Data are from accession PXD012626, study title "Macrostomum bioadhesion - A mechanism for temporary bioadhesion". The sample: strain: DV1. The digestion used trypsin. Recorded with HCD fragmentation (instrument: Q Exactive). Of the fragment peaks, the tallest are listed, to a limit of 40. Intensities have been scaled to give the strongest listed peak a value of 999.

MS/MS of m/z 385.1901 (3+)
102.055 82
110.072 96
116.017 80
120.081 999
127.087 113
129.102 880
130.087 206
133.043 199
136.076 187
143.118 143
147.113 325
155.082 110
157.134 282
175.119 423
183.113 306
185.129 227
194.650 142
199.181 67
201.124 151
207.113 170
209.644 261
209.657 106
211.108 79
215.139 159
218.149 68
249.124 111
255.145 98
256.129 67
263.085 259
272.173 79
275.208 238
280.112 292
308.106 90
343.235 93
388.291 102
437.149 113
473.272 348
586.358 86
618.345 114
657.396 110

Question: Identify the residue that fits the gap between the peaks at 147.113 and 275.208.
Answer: The gap amounts to 128.095; the matching residue is lysine (K) at residue mass 128.095.

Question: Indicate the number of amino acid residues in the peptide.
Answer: The peptide has 9 residues.

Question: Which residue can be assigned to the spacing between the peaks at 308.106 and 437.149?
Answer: The separation is 129.043, consistent with glutamate (E) at residue mass 129.043.

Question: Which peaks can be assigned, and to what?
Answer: y1 147.113; y2 275.208; y3 388.291; y3++ 194.650; y5 618.345; b2 308.106; b3 437.149; y1-H2O 129.102; y1-NH3 130.087; a1 133.043; a2 280.112; immonium E 102.055; immonium F 120.081

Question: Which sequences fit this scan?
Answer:
1. C(+57.02)FEVDDIKK | almost certain

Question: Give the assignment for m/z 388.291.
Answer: The peak at m/z 388.291 belongs to y3, i.e. the last 3 residues (IKK), charge 1+.